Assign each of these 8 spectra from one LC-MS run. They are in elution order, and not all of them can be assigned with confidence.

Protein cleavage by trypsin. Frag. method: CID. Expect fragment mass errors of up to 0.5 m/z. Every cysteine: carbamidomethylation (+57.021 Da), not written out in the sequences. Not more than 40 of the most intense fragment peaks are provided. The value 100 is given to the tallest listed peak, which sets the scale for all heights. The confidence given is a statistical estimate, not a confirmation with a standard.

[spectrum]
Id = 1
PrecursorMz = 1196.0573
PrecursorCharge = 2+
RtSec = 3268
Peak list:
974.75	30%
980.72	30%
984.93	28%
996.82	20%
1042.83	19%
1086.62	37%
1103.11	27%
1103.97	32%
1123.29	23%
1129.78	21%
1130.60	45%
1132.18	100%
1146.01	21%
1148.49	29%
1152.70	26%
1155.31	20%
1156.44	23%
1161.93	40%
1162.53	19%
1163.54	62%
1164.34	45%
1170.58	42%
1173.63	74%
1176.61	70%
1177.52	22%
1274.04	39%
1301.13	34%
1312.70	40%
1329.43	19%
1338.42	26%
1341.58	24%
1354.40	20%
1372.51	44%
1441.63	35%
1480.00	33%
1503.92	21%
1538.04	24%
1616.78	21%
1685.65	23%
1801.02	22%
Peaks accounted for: no assignments
Rank 1: unknown
Observed mass: 2390.100 Da

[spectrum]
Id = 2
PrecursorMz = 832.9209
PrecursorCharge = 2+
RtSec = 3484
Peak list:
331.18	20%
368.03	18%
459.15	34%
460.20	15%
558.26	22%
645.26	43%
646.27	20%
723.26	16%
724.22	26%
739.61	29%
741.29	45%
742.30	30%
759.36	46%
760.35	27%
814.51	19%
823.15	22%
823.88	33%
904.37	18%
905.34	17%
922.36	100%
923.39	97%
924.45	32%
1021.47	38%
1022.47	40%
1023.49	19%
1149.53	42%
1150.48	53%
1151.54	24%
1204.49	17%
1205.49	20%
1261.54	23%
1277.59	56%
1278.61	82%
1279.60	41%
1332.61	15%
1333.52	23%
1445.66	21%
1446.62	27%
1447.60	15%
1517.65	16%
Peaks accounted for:
331.18  y3
368.03  b4-18
459.15  y5
558.26  y6
645.26  y7
646.27  y7 isotope
723.26  b7-18
724.22  b7-17
741.29  b7
760.35  y8
823.88  prec-18^2
904.37  b8
923.39  y9
924.45  y9 isotope
1022.47  y10
1023.49  y10 isotope
1150.48  y11
1151.54  y11 isotope
1205.49  b11
1261.54  y12-17
1278.61  y12
1279.60  y12 isotope
1333.52  b13
1446.62  b14
1447.60  b14 isotope
1517.65  b15
Rank 1: GQTVQQVYN(deam)SVGALAK picked at isotope +1
Posterior probability: 90%
Formula: C72H118N20O25
Observed mass: 1663.827 Da (M+1 peak)
Order not shown by the fragments: G1-V4, G12-A13

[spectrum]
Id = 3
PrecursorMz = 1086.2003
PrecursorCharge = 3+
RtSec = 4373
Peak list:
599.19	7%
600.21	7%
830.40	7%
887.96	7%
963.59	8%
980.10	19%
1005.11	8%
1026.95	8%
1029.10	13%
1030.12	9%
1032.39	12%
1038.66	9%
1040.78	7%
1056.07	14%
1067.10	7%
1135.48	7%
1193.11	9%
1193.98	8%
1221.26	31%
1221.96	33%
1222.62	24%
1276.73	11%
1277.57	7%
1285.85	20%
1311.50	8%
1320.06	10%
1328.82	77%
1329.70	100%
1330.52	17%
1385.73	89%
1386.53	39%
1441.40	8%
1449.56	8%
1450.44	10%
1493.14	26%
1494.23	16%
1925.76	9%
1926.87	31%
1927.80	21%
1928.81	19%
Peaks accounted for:
599.19  b6
830.40  y15^2
887.96  y16^2
980.10  y18^2
1038.66  y29^3
1135.48  y21^2
1193.11  y22^2
1221.96  y23^2
1276.73  y24-18^2
1285.85  y24^2
1320.06  y25-18^2
1328.82  y25^2
1385.73  y26^2
1449.56  y27^2
1493.14  y28^2
Rank 1: AAQSQLSQGDLVVAIDGVN(deam)TDTMTHLEAQNK picked at isotope +1
Posterior probability: 90%
Formula: C135H223N39O52S
Observed mass: 3255.579 Da (M+1 peak)
Order not shown by the fragments: L11-V13, A14-I15, G17-K31

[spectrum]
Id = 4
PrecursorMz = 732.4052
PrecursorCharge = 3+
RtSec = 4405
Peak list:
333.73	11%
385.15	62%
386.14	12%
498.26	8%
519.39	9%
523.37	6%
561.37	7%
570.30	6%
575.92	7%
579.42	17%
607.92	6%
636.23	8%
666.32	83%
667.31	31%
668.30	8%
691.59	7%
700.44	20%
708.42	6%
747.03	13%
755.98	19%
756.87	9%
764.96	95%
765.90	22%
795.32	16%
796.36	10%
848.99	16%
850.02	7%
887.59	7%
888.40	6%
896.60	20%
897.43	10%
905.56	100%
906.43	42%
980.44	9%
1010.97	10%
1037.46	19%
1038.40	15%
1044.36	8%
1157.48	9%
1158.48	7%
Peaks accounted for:
333.73  y6^2
385.15  y3
386.14  y3 isotope
498.26  y4
519.39  y10^2
570.30  b10-18^2
575.92  y11^2
579.42  b10^2
607.92  b11^2
636.23  b12^2
666.32  y6
667.31  y6 isotope
700.44  b13^2
755.98  b14-18^2
764.96  b14^2
795.32  y7
848.99  b16^2
896.60  b17-18^2
905.56  b17^2
980.44  y9
1010.97  b19^2
1037.46  y10
1038.40  y10 isotope
1044.36  b9
1157.48  b10
1158.48  b10 isotope
Rank 1: VFHLPTTTFIGGQEPALPLR picked at isotope +1
Posterior probability: 90%
Formula: C103H160N26O27
Observed mass: 2194.194 Da (M+1 peak)
Order not shown by the fragments: V1-F9, P15-A16, P18-L19

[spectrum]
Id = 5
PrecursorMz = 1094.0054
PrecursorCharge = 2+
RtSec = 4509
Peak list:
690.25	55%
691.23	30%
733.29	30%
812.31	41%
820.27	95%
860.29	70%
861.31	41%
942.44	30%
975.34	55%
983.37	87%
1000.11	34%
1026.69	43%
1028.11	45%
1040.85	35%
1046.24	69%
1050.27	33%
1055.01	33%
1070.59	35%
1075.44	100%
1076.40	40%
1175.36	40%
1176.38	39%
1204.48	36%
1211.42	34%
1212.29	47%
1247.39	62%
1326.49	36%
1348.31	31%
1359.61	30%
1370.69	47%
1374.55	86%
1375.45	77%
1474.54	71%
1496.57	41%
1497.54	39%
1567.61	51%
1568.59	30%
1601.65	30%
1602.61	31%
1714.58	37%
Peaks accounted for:
690.25  y6
691.23  y6 isotope
812.31  b7
860.29  y8
861.31  y8 isotope
975.34  y9
1046.24  y10
1175.36  y11
1375.45  y13
1474.54  y14
1602.61  y15
Rank 1: N(deam)DLQLQVQ(deam)AEADGLADAEER
Posterior probability: 40%
Competing matches: NDLQ(deam)LQVQ(deam)AEADGLADAEER (35%); other (25%)
Observed mass: 2185.996 Da

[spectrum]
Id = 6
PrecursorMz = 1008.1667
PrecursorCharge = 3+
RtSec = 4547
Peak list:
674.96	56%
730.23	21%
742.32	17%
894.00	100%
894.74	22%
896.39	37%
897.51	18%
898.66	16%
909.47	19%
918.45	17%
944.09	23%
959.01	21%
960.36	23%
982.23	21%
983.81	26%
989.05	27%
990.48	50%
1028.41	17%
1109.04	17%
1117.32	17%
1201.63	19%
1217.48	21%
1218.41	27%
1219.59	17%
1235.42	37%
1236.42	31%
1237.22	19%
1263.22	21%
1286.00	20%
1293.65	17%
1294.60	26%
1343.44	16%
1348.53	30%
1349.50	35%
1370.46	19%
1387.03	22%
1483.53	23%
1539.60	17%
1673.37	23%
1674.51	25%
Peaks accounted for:
674.96  y12^2
730.23  y13-18^2
894.00  y16^2
896.39  y8
897.51  y8 isotope
1028.41  y19^2
1217.48  b11-18
1218.41  b11-17
1219.59  b11-17 isotope
1235.42  b11
1236.42  b11 isotope
1294.60  y23^2
1348.53  y12
Rank 1: YASICQQN(deam)GIVPIVEPEILPDGDHDLK picked at isotope +1
Posterior probability: 55%
Competing matches: other (45%)
Observed mass: 3021.478 Da (M+1 peak)

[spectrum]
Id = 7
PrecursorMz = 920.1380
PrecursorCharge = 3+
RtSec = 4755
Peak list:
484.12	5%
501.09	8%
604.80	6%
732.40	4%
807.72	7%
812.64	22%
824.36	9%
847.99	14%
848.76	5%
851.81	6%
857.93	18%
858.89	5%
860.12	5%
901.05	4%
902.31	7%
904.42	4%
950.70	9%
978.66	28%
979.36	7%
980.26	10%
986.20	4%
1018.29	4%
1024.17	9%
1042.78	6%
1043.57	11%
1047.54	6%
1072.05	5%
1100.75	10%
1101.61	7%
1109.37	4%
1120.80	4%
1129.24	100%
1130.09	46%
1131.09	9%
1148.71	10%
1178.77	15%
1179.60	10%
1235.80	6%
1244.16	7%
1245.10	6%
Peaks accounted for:
501.09  b5
812.64  y14^2
824.36  y23^3
847.99  y15^2
857.93  y24^3
978.66  y18^2
1072.05  b21^2
1100.75  y20^2
1129.24  y21^2
1178.77  y22^2
1235.80  y23^2
Rank 1: DATNVGDEGGFAPNILENKEALELLK picked at isotope +1
Posterior probability: 90%
Formula: C120H193N31O43
Observed mass: 2757.392 Da (M+1 peak)
Order not shown by the fragments: D1-A2, D7-E8, G9-F11, P13-A21, L22-K26

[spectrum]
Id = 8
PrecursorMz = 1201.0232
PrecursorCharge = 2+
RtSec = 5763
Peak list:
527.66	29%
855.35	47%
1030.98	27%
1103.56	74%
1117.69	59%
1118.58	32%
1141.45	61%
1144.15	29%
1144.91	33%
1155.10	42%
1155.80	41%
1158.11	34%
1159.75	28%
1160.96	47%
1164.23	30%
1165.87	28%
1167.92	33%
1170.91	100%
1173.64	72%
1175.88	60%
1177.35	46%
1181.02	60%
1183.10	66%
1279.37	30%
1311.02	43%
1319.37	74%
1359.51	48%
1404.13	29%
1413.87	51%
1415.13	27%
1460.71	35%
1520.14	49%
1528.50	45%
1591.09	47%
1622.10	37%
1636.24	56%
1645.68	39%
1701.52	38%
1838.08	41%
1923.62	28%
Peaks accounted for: no assignments
Rank 1: VALLYLDNEEEEEEEGEGWF picked at isotope +1
Posterior probability: 30%
Competing matches: other (70%)
Observed mass: 2400.032 Da (M+1 peak)